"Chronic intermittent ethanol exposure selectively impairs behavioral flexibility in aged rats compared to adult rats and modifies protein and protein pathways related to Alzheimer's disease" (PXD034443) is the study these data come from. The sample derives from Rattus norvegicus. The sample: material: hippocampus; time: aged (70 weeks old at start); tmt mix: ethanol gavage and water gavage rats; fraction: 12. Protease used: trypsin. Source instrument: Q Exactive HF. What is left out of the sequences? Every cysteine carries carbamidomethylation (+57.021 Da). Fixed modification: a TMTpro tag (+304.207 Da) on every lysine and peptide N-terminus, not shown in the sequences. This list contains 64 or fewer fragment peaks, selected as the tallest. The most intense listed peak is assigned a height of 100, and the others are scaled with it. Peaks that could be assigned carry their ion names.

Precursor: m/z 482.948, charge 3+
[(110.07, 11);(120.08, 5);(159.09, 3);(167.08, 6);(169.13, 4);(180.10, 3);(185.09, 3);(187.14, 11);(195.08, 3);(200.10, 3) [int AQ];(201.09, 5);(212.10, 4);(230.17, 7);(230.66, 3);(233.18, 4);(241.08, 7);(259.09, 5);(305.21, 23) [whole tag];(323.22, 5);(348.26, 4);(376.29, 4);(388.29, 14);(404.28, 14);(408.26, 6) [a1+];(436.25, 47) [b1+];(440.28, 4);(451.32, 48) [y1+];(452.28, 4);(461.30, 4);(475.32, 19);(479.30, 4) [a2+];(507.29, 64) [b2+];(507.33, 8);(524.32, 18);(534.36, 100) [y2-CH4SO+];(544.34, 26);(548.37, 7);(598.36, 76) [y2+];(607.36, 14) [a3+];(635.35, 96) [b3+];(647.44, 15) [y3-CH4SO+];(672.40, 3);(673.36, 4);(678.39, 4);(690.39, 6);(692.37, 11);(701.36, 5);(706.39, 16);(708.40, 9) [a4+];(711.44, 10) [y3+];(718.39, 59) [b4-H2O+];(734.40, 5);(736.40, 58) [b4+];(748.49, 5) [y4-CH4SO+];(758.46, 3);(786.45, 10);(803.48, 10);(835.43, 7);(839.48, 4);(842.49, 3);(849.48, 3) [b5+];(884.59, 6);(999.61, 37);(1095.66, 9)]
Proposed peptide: MAQTIM[Oxidation]K, confident
Modified residues: oxidation on M6; Backbone bonds with an ion: 6 of 6; Protein match: V-type proton ATPase subunit D (Atp6v1d, A0A8I6A161); Residues: 14-20; Measured neutral mass: 1445.822 Da